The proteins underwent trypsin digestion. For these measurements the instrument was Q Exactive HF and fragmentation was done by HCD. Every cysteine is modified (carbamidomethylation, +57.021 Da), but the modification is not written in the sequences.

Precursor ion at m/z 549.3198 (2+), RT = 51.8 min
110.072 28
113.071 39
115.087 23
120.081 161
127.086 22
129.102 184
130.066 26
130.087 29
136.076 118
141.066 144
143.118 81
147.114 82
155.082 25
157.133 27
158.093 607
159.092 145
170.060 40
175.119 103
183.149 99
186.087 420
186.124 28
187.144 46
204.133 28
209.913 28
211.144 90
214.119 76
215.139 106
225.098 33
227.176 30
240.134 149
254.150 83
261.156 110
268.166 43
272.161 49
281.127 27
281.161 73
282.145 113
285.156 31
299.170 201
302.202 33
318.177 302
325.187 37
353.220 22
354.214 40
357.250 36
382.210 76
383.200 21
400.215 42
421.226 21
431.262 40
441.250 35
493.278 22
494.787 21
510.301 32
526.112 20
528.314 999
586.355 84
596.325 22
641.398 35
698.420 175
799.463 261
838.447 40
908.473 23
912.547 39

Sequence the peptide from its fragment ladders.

Precursor: m/z 549.3198; charge: 2+; neutral mass: 1096.625 Da.

Take water plus a proton (19.018) as the start and read the y series from the C-terminus:
y1 147.114: +128.096 = K
y2 204.133: +57.019 = G
y3 261.156: +57.023 = G
y4 318.177: +57.021 = G
y5 431.262: +113.085 = L/I
y6 528.314: +97.052 = P
y7 641.398: +113.084 = L/I
y8 698.420: +57.022 = G
y9 799.463: +101.043 = T
y10 912.547: +113.084 = L/I
Intact peptide (MH+) less the final y ion: 185.09 = possibly A + N, or G + Q

b ladder from the N-terminus, baseline proton = 1.007:
b2 186.087: +185.080 = possibly A + N, or G + Q
b3 299.170: +113.083 = L/I
b4 400.215: +101.045 = T

Partial sequence: <gap 185.080>LTGLPLGGGK. L stands for leucine or isoleucine, which have the same mass.

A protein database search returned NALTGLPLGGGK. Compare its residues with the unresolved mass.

The gap of 185.080 is NA, calculated 185.080.
Calculated mass 1096.624 Da; observed 1096.625 Da.

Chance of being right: 99%
Fragment annotation: y1 147.114, y2 204.133, y3 261.156, y4 318.177, y5 431.262, y6 528.314, y7 641.398, y8 698.420, y9 799.463, y10 912.547, b2 186.087, b3 299.170, b4 400.215, y1-H2O 129.102, y1-NH3 130.087, y2-H2O 186.124, b3-H2O 281.161, b3-NH3 282.145, b4-H2O 382.210, a2 158.093, int(LP-CO) 183.149, int(LT-CO) 187.144, int(LP) 211.144, int(LT) 215.139, int(LTG-H2O) 254.150, int(GLP) 268.166, int(LTG) 272.161, int(LGGG) 285.156, int(PLGG) 325.187